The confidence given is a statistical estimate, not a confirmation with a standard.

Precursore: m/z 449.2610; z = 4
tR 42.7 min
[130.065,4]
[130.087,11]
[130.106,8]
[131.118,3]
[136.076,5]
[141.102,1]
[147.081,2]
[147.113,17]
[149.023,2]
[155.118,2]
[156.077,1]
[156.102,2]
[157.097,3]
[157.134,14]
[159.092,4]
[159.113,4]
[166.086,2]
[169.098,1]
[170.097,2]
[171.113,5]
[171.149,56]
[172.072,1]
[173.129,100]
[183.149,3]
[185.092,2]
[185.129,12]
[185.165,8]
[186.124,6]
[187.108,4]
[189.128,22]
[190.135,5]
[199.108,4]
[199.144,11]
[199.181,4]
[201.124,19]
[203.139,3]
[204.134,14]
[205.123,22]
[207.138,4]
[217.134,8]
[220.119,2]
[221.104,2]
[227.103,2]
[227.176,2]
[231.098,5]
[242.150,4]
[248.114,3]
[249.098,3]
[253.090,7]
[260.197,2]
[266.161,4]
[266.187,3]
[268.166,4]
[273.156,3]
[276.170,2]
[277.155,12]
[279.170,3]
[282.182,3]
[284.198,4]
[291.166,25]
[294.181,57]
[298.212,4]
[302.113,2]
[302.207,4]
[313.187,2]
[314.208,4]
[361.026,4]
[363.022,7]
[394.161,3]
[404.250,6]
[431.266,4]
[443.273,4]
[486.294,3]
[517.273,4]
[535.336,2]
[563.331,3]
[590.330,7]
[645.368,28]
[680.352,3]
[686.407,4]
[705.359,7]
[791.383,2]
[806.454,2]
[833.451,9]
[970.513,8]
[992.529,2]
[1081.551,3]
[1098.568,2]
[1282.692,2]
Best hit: VVSILAIQHKDWLSGK
How sure: confident
Chemical formula: C83H136N22O22; Precursor mass error: -2.8 ppm; Share of listed intensity explained: 30%; Bond coverage: 11 of 15; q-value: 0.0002; Residues whose order the peaks leave open: S3-L5, A6-I7
Peak labels: 130.087 is y1-17, 147.113 is y1, 159.092 is imm(W), 171.149 is a2, 186.124 is y2-18, 187.108 is y2-17, 199.144 is b2, 204.134 is y2, 268.166 is b3-18, 273.156 is y3-18, 291.166 is y3, 298.212 is internal-ILA, 313.187 is internal-AIQ, 314.208 is internal-SIL, 404.250 is y4, 590.330 is y5, 705.359 is y6, 833.451 is y7, 970.513 is y8, 1081.551 is y9-17, 1098.568 is y9, 1282.692 is y11

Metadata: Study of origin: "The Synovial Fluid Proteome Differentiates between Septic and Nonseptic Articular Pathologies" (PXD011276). Species of origin: Equus caballus. The study profiles the equine synovial fluid proteome to find protein markers that separate septic from non-septic joint disease, and osteoarthritis from osteochondrosis. Synovial fluid from clinically diagnosed horses and from healthy abattoir joints was compared by label-free quantitative proteomics. The runs here cover the healthy, osteoarthritis and osteochondrosis groups. Sample details: material: synovial fluid; health: healthy; collection: post mortem, abattoir; extract: ProteoMiner low-abundance protein enrichment, on-bead tryptic digest. Cleavage enzyme: trypsin. Mass spectrometer: Q Exactive.